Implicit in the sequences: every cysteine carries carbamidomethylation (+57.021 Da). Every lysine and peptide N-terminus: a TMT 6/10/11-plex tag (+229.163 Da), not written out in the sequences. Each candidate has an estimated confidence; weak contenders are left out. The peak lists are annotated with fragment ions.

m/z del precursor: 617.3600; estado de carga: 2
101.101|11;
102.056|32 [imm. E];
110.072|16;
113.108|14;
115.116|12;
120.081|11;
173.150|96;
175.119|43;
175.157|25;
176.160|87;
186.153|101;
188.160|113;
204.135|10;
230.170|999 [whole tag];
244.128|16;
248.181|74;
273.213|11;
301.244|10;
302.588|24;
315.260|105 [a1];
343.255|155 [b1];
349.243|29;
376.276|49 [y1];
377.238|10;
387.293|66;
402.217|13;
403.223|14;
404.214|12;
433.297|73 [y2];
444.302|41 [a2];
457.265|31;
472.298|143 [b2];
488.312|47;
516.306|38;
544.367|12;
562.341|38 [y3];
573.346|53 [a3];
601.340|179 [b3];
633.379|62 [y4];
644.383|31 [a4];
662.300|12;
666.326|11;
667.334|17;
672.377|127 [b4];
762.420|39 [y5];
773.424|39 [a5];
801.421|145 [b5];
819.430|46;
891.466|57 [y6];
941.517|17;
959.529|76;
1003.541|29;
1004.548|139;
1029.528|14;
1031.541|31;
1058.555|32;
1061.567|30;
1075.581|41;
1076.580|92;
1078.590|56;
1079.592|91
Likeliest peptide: LEEAEGK - low, 50%; alternatively ELEAEGK - very low, 25%; alternatively something unlisted - very low, 25%
Measured neutral mass: 1232.705 Da

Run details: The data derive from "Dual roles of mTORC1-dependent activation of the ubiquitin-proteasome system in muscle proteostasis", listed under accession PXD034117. Origin (species): Mus musculus. Experimental condition: material: skeletal muscle. The digesting enzyme was trypsin. Which instrument? Q Exactive HF.